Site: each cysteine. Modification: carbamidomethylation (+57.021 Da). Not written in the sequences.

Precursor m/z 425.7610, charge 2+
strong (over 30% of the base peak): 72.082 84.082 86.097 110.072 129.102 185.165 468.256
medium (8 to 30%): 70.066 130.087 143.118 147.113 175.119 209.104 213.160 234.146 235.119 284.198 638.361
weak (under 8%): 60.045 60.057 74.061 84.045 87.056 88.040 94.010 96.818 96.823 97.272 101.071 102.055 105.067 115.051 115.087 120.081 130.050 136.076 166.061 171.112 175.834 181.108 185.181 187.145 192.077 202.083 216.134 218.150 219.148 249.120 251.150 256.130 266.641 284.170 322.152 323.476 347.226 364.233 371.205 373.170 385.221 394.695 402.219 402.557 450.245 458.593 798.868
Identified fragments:
147.11  y1 +K
234.15  y2 +S
371.21  y3 +H
468.26  y4 +P
284.17  y5^2 +V
638.36  y6 +A
213.16  b2 +LV
284.20  b3 +A
129.10  y1-H2O
130.09  y1-NH3
216.13  y2-H2O
450.25  y4-H2O
185.17  a2
143.12  internal VA-CO
171.11  internal VA
235.12  internal PH
322.15  internal PHS
60.05  imm S
70.07  imm P
72.08  imm V
84.08  imm K-NH3
86.10  imm L/I
110.07  imm H
Ranked matches:
#1 LVAVPHSK: 99%
Elemental formula: C39H67N11O10 | Theoretical neutral mass: 849.5072 Da | Mass error: +0.2 ppm | From protein: Inorganic pyrophosphatase (ppa, P0A7B0) | Protein's organism: Escherichia coli | Observed mass: 849.507 Da

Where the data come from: The biological material was derived from Escherichia coli. Recorded for this sample: strain: K-12; material: cell pellet; medium: M9 minimal medium with glucose. Cleaved with trypsin. Instrument: Q Exactive Plus; fragmentation: HCD.